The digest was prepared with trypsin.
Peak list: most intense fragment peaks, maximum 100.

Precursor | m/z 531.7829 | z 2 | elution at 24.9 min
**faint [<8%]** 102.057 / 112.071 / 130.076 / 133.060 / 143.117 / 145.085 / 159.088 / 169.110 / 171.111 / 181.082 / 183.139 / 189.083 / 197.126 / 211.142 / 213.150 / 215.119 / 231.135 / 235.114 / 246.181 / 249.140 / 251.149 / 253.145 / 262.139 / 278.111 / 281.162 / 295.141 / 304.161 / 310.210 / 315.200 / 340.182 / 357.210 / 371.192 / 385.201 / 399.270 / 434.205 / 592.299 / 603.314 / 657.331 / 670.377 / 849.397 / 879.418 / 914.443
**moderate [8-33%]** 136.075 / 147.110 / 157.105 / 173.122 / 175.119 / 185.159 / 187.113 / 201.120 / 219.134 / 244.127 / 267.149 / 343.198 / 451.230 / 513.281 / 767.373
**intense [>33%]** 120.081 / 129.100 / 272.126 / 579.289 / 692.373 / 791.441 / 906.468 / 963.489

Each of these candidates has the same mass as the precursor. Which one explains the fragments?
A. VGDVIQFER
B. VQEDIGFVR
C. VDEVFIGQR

Candidate A, VGDVIQFER.

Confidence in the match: secure, 99%
Fragment annotation: 102.057 [Imm-E], 120.081 [Imm-F], 129.100 [a(2)], 175.119 [y(1)], 244.127 [a(3)], 272.126 [b(3)], 304.161 [y(2)], 343.198 [a(4)], 371.192 [b(4)], 434.205 [y(3)-NH3], 451.230 [y(3)], 579.289 [y(4)], 692.373 [y(5)], 791.441 [y(6)], 906.468 [y(7)], 963.489 [y(8)]